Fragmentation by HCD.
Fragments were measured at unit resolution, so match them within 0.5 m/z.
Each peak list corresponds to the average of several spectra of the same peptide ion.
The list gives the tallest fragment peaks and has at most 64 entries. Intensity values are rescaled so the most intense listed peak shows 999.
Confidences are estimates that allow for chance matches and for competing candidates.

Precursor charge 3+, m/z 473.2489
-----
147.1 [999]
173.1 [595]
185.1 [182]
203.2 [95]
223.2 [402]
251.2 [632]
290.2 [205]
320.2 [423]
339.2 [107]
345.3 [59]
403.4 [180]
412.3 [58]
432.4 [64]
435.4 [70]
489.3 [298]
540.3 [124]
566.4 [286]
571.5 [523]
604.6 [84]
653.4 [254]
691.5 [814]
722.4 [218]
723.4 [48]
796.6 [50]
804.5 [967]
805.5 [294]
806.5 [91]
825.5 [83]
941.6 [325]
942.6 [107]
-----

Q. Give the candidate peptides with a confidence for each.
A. EFSIHLDSSIAAK (almost certain)

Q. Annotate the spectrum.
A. 147.1 -> y1 +K, 489.3 -> y5, 691.5 -> y7 +DS, 804.5 -> y8 +L, 941.6 -> y9 +H, 571.5 -> y11(2+) +SI, 805.5 -> y8 13C, 942.6 -> y9 13C

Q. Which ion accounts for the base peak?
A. m/z 147.1 is identified as y1, representing the last residue (K), charge 1+.

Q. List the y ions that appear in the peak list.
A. y1, y5, y7, y8, y9 and y11.